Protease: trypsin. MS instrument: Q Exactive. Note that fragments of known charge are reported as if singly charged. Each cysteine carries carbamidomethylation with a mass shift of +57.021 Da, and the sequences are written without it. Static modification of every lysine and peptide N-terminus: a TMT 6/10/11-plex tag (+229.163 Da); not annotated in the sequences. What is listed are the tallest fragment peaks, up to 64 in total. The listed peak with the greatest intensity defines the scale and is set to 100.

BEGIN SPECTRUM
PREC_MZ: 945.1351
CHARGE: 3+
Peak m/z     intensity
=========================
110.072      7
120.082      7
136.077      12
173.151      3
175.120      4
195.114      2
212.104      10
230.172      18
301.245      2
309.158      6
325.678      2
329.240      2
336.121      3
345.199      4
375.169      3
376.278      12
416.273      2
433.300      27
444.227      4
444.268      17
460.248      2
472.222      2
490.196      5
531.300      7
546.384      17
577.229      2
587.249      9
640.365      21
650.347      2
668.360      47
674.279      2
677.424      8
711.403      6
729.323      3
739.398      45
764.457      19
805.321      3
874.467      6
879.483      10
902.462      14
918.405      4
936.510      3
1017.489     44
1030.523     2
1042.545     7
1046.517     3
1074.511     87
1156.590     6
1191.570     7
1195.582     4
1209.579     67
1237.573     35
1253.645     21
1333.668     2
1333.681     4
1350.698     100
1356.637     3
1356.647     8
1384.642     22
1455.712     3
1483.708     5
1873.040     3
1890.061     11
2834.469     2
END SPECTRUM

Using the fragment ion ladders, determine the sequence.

Precursor neutral mass is 2832.383 Da (m/z 945.1351, charge state 3+).

y series, C-terminal residue first, counted from water plus a proton (19.018):
y1 376.278: +357.260 = K(+229.16)
y2 433.300: +57.022 = G
y3 546.384: +113.084 = L/I
y4 677.424: +131.040 = M
y5 764.457: +87.033 = S
y6 879.483: +115.026 = D
y7 1042.545: +163.062 = Y
y8 1156.590: +114.045 = N
y9 1253.645: +97.055 = P
y10 1350.698: +97.053 = P
Step from the last y ion to MH+: 1482.69 = a gap, not read here

Stepping through the b ions from the N-terminus, beginning from a proton (1.007):
b1 329.240: +328.233 = V with the terminal +229.16
b2 444.268: +115.028 = D
b3 531.300: +87.032 = S
b4 668.360: +137.060 = H
b5 739.398: +71.038 = A
b6 902.462: +163.064 = Y
b7 1017.489: +115.027 = D
b8 1074.511: +57.022 = G
b9 1237.573: +163.062 = Y
b10 1384.642: +147.069 = F
b11 1483.708: +99.066 = V

Matched to VDSHAYDGYFVPPNYDSMIGK, 2832.383 Da calc. Telling L from I takes more than these masses.

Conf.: secure, 99%
Explained peaks: imm(H) at 110.072 | imm(F) at 120.082 | imm(Y) at 136.077 | internal PP at 195.114 | internal PN at 212.104 | whole tag at 230.172 | a1 at 301.245 | internal PPN at 309.158 | b4-18^2 at 325.678 | b1 at 329.240 | internal YDG at 336.121 | internal PNY at 375.169 | y1 at 376.278 | a2 at 416.273 | y2 at 433.300 | b2 at 444.268 | internal PPNY at 472.222 | internal PNYD at 490.196 | b3 at 531.300 | y3 at 546.384 | internal PNYDS at 577.229 | internal PPNYD at 587.249 | a4 at 640.365 | b4-18 at 650.347 | b4 at 668.360 | internal PPNYDS at 674.279 | y4 at 677.424 | a5 at 711.403 | b5 at 739.398 | y5 at 764.457 | a6 at 874.467 | y6 at 879.483 | b6 at 902.462 | b7 at 1017.489 | y7 at 1042.545 | a8 at 1046.517 | b8 at 1074.511 | y8 at 1156.590 | y19^2 at 1195.582 | a9 at 1209.579 | b9 at 1237.573 | y9 at 1253.645 | y10-17 at 1333.668 | y10 at 1350.698 | a10 at 1356.647 | b10 at 1384.642 | a11 at 1455.712 | b11 at 1483.708